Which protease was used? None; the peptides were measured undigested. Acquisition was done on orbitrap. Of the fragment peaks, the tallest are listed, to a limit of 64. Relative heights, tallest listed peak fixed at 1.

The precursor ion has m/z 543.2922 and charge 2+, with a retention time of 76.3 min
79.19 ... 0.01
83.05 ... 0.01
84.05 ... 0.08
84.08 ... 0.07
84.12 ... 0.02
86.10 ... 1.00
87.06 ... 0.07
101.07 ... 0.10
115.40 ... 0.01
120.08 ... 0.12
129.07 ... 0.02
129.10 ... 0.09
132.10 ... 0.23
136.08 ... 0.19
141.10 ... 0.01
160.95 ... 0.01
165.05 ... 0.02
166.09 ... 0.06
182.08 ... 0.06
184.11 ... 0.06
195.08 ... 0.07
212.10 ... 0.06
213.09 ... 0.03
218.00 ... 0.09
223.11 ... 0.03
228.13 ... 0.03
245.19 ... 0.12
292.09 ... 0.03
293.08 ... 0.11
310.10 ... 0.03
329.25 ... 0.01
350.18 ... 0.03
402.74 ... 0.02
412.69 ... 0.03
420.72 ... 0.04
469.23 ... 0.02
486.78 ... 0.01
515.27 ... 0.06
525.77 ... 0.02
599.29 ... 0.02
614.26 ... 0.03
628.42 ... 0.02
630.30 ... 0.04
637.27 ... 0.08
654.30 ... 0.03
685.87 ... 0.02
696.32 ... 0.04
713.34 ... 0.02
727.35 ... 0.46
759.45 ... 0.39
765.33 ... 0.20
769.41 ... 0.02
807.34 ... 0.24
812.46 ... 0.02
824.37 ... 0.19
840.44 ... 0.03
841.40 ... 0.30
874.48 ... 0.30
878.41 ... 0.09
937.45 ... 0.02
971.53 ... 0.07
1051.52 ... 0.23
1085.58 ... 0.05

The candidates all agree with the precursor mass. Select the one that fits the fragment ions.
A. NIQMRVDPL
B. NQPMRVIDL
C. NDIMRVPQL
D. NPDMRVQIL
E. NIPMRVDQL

Select D (NPDMRVQIL). Tally of matched b and y ions: 3 for A, 2 for B, 3 for C, 9 for D and 3 for E.

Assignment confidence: 0.99
Assigned peaks: 84.05 (Imm-Q-17) | 86.10 (Imm-L/I) | 87.06 (a1) | 101.07 (Imm-Q) | 132.10 (y1) | 184.11 (a2) | 195.08 (b2-17) | 212.10 (b2) | 213.09 (int PD) | 228.13 (int VQ) | 245.19 (y2) | 310.10 (b3-17) | 412.69 (b7-17^2+) | 469.23 (b8-17^2+) | 515.27 (int MRVQ) | 599.29 (int PDMRV) | 614.26 (b5) | 696.32 (b6-17) | 713.34 (b6) | 727.35 (int PDMRVQ) | 759.45 (y6) | 824.37 (b7-17) | 841.40 (b7) | 874.48 (y7) | 937.45 (b8-17) | 971.53 (y8)